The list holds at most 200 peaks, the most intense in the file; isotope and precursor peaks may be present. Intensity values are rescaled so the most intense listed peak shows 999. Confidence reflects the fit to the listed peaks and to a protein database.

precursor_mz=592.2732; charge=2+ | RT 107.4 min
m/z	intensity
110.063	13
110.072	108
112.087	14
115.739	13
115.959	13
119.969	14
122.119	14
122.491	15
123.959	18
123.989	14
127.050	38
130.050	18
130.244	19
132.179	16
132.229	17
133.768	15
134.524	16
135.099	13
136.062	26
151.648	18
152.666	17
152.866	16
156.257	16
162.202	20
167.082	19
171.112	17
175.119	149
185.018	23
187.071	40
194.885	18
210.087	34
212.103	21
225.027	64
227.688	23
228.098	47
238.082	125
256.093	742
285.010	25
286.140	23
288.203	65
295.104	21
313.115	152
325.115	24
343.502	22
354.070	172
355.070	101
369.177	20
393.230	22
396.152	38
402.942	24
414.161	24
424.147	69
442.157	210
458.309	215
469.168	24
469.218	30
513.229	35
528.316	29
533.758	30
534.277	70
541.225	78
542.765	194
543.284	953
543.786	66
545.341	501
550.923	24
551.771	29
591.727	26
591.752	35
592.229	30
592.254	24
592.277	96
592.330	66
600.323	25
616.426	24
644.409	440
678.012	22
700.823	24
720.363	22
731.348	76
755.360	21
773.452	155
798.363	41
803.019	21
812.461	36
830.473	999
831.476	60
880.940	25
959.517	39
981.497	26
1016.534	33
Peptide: S[Phospho]GEGEVSGLLR
Confidence: 99%
Modified residues: phosphorylation on S1
Monoisotopic mass: 1182.5282 Da
Matched intensity: 71%
Bond coverage: 9 of 10
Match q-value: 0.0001
Assignments:
112.087 → R-NH3 immonium
127.050 → b(2)-H3PO4
171.112 → int(GL)
175.119 → y(1)
187.071 → int(GE)
225.027 → b(2)
256.093 → b(3)-H3PO4
286.140 → int(GEV)
288.203 → y(2)
313.115 → b(4)-H3PO4
354.070 → b(3)
442.157 → b(5)-H3PO4
458.309 → y(4)
528.316 → y(5)-NH3
541.225 → b(6)-H3PO4
543.284 → prec-H3PO4^2
543.786 → prec-H3PO4^2+i
545.341 → y(5)
644.409 → y(6)
773.452 → y(7)
798.363 → b(9)-H3PO4
812.461 → y(8)-H2O
830.473 → y(8)
831.476 → y(8)+i
959.517 → y(9)
1016.534 → y(10)

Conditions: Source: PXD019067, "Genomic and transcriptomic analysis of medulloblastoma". The sample material stems from Mus musculus. The study asks how loss of the nuclear-envelope phosphatase CTDNEP1 drives MYC-amplified medulloblastoma. Label-free phosphoproteomics compared primary cerebellar neural progenitor cells from Ctdnep1 conditional knockout mice with control mice to find candidate CTDNEP1 substrates. The sample: material: cerebellar neural progenitor cells (primary culture); extract: phosphopeptides. Protease: trypsin. Which instrument? LTQ Orbitrap Elite.